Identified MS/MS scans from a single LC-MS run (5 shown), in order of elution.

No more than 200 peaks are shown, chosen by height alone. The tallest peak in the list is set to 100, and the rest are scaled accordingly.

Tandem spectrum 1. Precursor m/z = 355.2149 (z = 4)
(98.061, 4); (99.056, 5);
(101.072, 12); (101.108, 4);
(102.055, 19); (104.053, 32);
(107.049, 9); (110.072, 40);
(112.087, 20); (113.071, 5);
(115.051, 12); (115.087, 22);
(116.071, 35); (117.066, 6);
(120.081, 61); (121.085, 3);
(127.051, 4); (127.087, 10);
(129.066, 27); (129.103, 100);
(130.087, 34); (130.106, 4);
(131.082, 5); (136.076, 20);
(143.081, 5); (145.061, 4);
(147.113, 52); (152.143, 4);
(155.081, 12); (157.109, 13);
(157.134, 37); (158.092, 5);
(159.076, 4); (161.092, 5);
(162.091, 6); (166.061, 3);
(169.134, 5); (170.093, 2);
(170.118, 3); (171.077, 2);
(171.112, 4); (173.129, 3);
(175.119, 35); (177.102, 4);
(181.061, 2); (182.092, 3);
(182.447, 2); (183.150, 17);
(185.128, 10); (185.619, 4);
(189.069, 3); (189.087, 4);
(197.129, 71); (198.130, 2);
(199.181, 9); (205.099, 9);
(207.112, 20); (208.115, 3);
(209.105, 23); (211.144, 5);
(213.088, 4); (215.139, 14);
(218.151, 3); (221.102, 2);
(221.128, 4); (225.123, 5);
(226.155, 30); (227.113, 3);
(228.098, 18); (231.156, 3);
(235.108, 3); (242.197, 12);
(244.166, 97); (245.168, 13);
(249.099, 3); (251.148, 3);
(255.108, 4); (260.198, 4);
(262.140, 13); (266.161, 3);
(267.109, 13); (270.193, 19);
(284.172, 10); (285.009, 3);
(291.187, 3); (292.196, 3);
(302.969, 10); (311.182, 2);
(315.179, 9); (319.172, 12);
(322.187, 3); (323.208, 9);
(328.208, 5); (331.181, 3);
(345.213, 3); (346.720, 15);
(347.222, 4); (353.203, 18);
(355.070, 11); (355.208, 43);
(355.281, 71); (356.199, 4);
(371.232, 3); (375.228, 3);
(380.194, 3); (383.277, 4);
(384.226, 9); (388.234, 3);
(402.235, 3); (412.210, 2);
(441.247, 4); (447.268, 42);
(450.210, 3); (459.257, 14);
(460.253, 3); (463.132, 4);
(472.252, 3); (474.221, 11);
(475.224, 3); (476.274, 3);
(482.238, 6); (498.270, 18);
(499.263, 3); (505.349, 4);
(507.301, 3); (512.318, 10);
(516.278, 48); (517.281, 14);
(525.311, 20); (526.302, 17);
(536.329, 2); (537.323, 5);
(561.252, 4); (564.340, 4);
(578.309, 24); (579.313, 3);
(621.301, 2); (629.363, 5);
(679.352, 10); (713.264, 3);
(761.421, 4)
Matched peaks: 147.113 = y1 +K, 244.166 = y2 +P, 345.213 = y3 +T, 402.235 = y4 +G, 459.257 = y5 +G, 516.278 = y6 +G, 629.363 = y7 +L, 185.619 = b3^2 +RGR, 564.340 = b5 +PP, 346.720 = b6^2 +K, 537.323 = b11^2, 129.103 = y1-H2O, 130.087 = y1-NH3, 226.155 = y2-H2O, 384.226 = y4-H2O, 441.247 = y5-H2O, 221.128 = y5-H2O^2, 498.270 = y6-H2O, 99.056 = b2-NH3^2, 353.203 = b3-NH3, 311.182 = internal GRP, 323.208 = internal PPK, 101.108 = imm(K), 112.087 = imm(R-NH3), 130.106 = y1-H2O 13C, 245.168 = y2 13C, 347.222 = b6^2 13C, 517.281 = y6 13C
Top candidate: RGRPPKPLGGGTPK
Match probability: 99%
Lower-ranked matches: nothing close
Molecular formula: C62H108N22O16 | Monoisotopic mass: 1416.8314 Da | Intensity explained: 31% | Bonds covered: 10 of 13

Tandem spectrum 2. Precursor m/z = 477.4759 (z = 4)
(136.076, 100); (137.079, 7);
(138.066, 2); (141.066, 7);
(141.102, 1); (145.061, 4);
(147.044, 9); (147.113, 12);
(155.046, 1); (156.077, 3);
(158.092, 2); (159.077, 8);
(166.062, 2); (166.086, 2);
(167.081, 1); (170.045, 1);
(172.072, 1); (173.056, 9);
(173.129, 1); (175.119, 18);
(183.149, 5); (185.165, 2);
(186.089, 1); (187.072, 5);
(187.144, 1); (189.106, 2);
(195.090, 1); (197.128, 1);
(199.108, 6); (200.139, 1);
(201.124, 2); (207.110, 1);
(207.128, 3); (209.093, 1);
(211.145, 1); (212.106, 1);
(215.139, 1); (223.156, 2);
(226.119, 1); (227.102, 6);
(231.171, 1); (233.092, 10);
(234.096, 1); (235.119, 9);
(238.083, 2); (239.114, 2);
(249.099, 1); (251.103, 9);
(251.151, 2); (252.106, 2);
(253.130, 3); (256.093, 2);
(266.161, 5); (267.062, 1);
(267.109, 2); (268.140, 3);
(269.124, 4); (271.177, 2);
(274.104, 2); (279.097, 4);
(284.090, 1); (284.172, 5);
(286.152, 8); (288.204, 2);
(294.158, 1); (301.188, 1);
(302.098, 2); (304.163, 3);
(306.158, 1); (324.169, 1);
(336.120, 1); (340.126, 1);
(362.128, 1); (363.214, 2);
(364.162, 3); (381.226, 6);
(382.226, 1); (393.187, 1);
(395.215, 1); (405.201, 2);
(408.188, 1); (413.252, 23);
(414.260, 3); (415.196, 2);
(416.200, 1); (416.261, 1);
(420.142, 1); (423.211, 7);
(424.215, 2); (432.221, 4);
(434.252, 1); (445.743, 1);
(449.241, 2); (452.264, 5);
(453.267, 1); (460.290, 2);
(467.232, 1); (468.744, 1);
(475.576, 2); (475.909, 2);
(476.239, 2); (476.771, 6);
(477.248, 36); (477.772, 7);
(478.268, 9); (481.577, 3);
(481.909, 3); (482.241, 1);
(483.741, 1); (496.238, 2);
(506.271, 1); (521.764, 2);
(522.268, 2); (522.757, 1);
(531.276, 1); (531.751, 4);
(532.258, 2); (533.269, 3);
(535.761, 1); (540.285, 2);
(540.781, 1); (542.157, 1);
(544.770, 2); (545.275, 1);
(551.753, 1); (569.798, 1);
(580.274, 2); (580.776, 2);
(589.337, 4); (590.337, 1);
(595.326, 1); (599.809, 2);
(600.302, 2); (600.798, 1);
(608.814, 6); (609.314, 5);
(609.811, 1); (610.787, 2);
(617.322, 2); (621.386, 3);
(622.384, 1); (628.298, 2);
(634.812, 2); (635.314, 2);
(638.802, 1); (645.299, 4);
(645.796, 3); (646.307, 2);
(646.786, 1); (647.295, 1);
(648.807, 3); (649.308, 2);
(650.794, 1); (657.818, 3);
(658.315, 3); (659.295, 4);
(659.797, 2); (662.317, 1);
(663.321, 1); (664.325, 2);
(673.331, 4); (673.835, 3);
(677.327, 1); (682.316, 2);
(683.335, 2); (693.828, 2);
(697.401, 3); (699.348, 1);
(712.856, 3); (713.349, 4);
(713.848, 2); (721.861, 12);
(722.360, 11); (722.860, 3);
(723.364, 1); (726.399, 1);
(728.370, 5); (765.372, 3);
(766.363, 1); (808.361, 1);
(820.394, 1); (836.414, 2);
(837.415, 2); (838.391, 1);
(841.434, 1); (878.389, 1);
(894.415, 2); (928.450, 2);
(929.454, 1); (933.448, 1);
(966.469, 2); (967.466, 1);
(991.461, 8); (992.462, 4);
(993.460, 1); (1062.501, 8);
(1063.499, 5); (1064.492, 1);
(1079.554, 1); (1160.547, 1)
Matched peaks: 147.113 = y1 +K, 284.172 = y2 +H, 381.226 = y3 +P, 452.264 = y4 +A, 966.469 = y8, 483.741 = y8^2, 1079.554 = y9 +I, 540.285 = y9^2, 608.814 = y10^2 +H, 673.331 = y11^2 +E, 721.861 = y12^2 +P, 481.577 = y12^3, 279.097 = b2 +YN[Deamidated], 336.120 = b3 +G, 266.161 = y2-H2O, 363.214 = y3-H2O, 434.252 = y4-H2O, 663.321 = y6-H2O, 531.276 = y9-H2O^2, 599.809 = y10-H2O^2, 600.302 = y10-NH3^2, 664.325 = y11-H2O^2, 712.856 = y12-H2O^2, 713.349 = y12-NH3^2, 251.103 = a2, 284.090 = internal N[Deamidated]GE-H2O, 302.098 = internal N[Deamidated]GE, 306.158 = internal APH, 364.162 = internal PEH, 477.248 = internal PEHI, 136.076 = imm(Y), 137.079 = imm(Y) 13C, 252.106 = a2 13C, 382.226 = y3 13C, 453.267 = y4 13C, 481.909 = y12^3 13C, 482.241 = y12^3 13C2, 600.798 = y10-NH3^2 13C, 609.314 = y10^2 13C, 609.811 = y10^2 13C2, 673.835 = y11^2 13C, 713.848 = y12-NH3^2 13C, 722.360 = y12^2 13C, 722.860 = y12^2 13C2, 723.364 = y12^2 13C3, 967.466 = y8 13C
Top candidate: YN[Deamidated]GEPEHIERNDAPHK
Match probability: 85%
Lower-ranked matches: nothing close
Molecular formula: C81H119N25O29 | Monoisotopic mass: 1905.8606 Da | Intensity explained: 41% | Bonds covered: 11 of 15

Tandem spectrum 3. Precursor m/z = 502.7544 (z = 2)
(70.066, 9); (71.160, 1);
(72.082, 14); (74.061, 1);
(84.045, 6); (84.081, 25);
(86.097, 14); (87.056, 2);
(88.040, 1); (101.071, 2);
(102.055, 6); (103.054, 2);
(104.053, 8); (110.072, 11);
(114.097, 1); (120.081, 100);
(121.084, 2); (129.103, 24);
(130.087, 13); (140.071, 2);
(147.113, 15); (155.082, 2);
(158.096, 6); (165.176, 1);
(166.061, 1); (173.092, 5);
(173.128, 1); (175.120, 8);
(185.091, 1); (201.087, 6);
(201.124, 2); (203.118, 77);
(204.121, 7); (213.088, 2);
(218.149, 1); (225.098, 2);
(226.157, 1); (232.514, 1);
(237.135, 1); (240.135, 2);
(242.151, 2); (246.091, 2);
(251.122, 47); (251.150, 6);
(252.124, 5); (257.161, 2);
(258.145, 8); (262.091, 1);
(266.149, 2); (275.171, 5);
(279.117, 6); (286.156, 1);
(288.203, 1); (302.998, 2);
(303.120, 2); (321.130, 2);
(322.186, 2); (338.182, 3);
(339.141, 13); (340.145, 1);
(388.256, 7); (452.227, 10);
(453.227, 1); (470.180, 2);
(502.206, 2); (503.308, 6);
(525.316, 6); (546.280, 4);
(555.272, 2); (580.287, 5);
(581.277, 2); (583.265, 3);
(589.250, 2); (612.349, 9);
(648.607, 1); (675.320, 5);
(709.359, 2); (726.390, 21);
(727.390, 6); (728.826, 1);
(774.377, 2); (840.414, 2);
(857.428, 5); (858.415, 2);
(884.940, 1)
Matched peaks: 147.113 = y1 +K, 275.171 = y2 +Q, 388.256 = y3 +L, 525.316 = y4 +H, 612.349 = y5 +S, 726.390 = y6 +N, 857.428 = y7 +M, 279.117 = b2 +FM, 129.103 = y1-H2O, 130.087 = y1-NH3, 257.161 = y2-H2O, 258.145 = y2-NH3, 709.359 = y6-NH3, 251.122 = a2, 225.098 = internal SH, 242.151 = internal LQ, 246.091 = internal MN, 251.150 = internal HL, 321.130 = internal NSH-H2O, 338.182 = internal SHL, 339.141 = internal NSH, 452.227 = internal NSHL, 470.180 = internal MNSH, 84.045 = imm(Q-NH3), 84.081 = imm(K-NH3), 86.097 = imm(L/I), 87.056 = imm(N), 101.071 = imm(Q), 104.053 = imm(M), 110.072 = imm(H), 120.081 = imm(F), 121.084 = imm(F) 13C, 252.124 = a2 13C, 340.145 = internal NSH 13C, 453.227 = internal NSHL 13C, 727.390 = y6 13C
Top candidate: FMNSHLQK
Match probability: 99%
Lower-ranked matches: nothing close
Molecular formula: C44H69N13O12S | Monoisotopic mass: 1003.4909 Da | Intensity explained: 65% | Bonds covered: 7 of 7

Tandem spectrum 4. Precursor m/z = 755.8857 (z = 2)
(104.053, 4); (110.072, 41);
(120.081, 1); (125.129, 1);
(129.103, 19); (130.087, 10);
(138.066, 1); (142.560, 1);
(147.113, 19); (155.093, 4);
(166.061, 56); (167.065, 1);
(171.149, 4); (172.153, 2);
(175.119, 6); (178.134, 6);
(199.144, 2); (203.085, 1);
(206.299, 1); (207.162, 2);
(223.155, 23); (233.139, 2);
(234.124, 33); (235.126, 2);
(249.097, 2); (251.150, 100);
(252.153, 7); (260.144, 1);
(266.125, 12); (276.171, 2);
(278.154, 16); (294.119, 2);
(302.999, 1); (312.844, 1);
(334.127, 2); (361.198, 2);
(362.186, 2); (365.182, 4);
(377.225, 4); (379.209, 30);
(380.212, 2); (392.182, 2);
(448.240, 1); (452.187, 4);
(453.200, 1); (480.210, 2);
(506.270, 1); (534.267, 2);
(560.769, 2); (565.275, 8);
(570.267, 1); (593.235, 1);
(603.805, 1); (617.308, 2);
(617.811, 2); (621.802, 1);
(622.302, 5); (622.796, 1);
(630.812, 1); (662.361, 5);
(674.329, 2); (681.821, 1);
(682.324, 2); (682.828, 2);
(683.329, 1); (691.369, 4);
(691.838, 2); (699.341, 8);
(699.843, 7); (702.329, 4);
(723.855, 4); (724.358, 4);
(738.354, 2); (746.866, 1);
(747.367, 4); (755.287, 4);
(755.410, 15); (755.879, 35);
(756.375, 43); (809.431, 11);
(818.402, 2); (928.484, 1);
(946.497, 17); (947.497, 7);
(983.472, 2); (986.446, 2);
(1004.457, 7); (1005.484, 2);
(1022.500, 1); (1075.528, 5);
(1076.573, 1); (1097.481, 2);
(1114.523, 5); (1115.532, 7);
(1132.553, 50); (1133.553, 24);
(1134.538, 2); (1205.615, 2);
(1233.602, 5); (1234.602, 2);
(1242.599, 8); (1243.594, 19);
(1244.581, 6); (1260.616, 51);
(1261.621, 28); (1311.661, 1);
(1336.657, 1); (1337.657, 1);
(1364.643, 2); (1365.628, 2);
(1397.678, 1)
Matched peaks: 147.113 = y1 +K, 278.154 = y2 +M, 377.225 = y3 +V, 506.270 = y4 +E, 662.361 = y5 +R, 809.431 = y6 +F, 946.497 = y7 +H, 1075.528 = y8 +E, 1132.553 = y9 +G, 1260.616 = y10 +Q, 630.812 = y10^2, 1397.678 = y11 +H, 699.341 = y11^2, 251.150 = b2 +IH, 379.209 = b3 +Q, 565.275 = b5 +GE, 702.329 = b6 +H, 1005.484 = b8 +FR, 1134.538 = b9 +E, 1233.602 = b10 +V, 617.308 = b10^2, 1364.643 = b11 +M, 682.828 = b11^2, 129.103 = y1-H2O, 130.087 = y1-NH3, 260.144 = y2-H2O, 928.484 = y7-H2O, 1115.532 = y9-NH3, 1242.599 = y10-H2O, 1243.594 = y10-NH3, 621.802 = y10-H2O^2, 622.302 = y10-NH3^2, 233.139 = b2-H2O, 361.198 = b3-H2O, 362.186 = b3-NH3, 674.329 = b11-NH3^2, 223.155 = a2, 1205.615 = a10, 1336.657 = a11, 746.866 = precursor-H2O^2, 747.367 = precursor-NH3^2, 755.879 = precursor^2, 266.125 = internal HQ, 452.187 = internal HQGE, 104.053 = imm(M), 110.072 = imm(H), 120.081 = imm(F), 252.153 = b2 13C, 380.212 = b3 13C, 617.811 = b10^2 13C, 683.329 = b11^2 13C, 699.843 = y11^2 13C, 756.375 = precursor^2 13C, 947.497 = y7 13C, 1133.553 = y9 13C, 1234.602 = b10 13C, 1261.621 = y10 13C, 1337.657 = a11 13C
Top candidate: IHQGEHFREVMK
Match probability: 99%
Lower-ranked matches: nothing close
Molecular formula: C66H103N21O18S | Monoisotopic mass: 1509.7511 Da | Intensity explained: 75% | Bonds covered: 11 of 11

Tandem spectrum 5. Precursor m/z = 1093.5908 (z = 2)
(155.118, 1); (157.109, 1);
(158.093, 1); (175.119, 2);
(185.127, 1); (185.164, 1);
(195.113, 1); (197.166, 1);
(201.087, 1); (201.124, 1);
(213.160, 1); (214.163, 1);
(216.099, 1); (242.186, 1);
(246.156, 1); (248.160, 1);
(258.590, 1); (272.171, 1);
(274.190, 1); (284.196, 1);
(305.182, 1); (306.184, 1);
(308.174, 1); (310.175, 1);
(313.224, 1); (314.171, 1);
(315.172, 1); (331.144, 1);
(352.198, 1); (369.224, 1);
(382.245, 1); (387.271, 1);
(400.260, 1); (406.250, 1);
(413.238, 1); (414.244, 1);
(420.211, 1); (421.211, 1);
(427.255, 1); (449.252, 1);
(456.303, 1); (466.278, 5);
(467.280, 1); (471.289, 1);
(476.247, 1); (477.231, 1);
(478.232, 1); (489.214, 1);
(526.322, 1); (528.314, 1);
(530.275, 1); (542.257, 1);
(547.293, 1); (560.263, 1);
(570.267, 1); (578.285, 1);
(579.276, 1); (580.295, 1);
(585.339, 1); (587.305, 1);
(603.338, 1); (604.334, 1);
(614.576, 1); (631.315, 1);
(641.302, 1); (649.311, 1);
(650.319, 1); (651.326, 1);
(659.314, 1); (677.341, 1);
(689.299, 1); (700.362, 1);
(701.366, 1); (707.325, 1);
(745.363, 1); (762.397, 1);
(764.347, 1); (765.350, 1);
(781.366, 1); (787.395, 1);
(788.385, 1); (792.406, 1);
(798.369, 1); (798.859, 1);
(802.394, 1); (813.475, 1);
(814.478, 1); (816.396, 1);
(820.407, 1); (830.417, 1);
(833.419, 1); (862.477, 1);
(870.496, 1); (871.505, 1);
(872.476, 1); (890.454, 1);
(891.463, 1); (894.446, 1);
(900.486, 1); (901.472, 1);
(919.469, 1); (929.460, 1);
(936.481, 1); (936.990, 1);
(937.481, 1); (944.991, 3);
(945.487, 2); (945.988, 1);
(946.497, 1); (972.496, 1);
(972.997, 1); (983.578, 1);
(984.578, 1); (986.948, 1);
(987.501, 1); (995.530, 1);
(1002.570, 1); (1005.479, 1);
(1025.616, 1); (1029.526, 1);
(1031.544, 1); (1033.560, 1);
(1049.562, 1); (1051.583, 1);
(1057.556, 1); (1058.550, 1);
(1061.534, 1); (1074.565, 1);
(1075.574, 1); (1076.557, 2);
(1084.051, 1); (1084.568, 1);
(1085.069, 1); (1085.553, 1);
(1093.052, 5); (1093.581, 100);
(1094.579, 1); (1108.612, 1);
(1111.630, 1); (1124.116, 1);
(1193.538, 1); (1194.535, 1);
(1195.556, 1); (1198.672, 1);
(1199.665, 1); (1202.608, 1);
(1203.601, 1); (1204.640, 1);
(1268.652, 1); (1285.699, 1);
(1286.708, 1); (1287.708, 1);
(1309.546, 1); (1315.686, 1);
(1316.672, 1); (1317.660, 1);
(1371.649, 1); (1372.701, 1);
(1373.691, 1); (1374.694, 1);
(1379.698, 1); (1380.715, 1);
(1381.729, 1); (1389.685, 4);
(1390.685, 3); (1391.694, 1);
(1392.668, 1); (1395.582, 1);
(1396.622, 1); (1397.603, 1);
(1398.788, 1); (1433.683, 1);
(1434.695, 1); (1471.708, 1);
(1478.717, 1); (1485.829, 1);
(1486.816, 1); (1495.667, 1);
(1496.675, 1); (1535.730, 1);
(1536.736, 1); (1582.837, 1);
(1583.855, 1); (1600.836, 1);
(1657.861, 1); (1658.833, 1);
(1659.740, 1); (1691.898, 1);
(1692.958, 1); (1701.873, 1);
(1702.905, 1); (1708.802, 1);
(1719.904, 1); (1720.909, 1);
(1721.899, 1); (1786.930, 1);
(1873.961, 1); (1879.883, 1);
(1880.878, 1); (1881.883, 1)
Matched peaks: 175.119 = y1 +R, 272.171 = y2 +P, 369.224 = y3 +P, 466.278 = y4 +P, 603.338 = y5 +H, 813.475 = y7 +PI, 870.496 = y8 +G, 983.578 = y9 +L, 1111.630 = y10 +Q, 1198.672 = y11 +S, 1285.699 = y12 +S, 1398.788 = y13 +I, 1485.829 = y14 +S, 1600.836 = y15 +D, 1657.861 = y16 +G, 936.990 = y18^2 +SQ, 972.496 = y19^2 +A, 242.186 = b2 +KL, 313.224 = b3 +A, 400.260 = b4 +S, 528.314 = b5 +Q, 585.339 = b6 +G, 700.362 = b7 +D, 787.395 = b8 +S, 900.486 = b9 +I, 987.501 = b10 +S, 1202.608 = b12 +SQ, 1315.686 = b13 +L, 1372.701 = b14 +G, 1582.837 = b16 +PI, 1719.904 = b17 +H, 157.109 = y1-H2O, 158.093 = y1-NH3, 352.198 = y3-NH3, 449.252 = y4-NH3, 792.406 = y15-NH3^2, 382.245 = b4-H2O, 1701.873 = b17-H2O, 1702.905 = b17-NH3, 1691.898 = a17, 1084.568 = precursor-NH3^2, 185.127 = internal LA, 195.113 = internal PP, 201.124 = internal SI, 216.099 = internal SQ, 467.280 = y4 13C, 701.366 = b7 13C, 814.478 = y7 13C, 871.505 = y8 13C, 972.997 = y19^2 13C, 984.578 = y9 13C, 1085.069 = precursor-NH3^2 13C, 1203.601 = b12 13C, 1286.708 = y12 13C, 1287.708 = y12 13C2, 1720.909 = b17 13C, 1721.899 = b17 13C2
Top candidate: KLASQGDSISSQLGPIHPPPR at M+1
Match probability: 90%
Lower-ranked matches: nothing close
Molecular formula: C95H157N29O30 | Monoisotopic mass: 2184.1651 Da | Intensity explained: 14% | Bonds covered: 18 of 20
Further peaks fit a co-eluting peptide: VLAELYVSDREGSDATGDGTK [z=2] - 213.160 = b2, 248.160 = y2, 284.196 = b3, 305.182 = y3, 413.238 = b4, 420.211 = y4, 477.231 = y5, 526.322 = b5, 649.311 = y7, 764.347 = y8, 1193.538 = y12

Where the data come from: The sample comes from Homo sapiens. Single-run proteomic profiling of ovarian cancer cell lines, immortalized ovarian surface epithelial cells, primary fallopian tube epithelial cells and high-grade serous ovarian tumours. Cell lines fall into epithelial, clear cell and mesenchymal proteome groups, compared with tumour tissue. The sample: material: cell line; strain: OVCAR5. Protein cleavage by trypsin. Method used for fragmentation: HCD.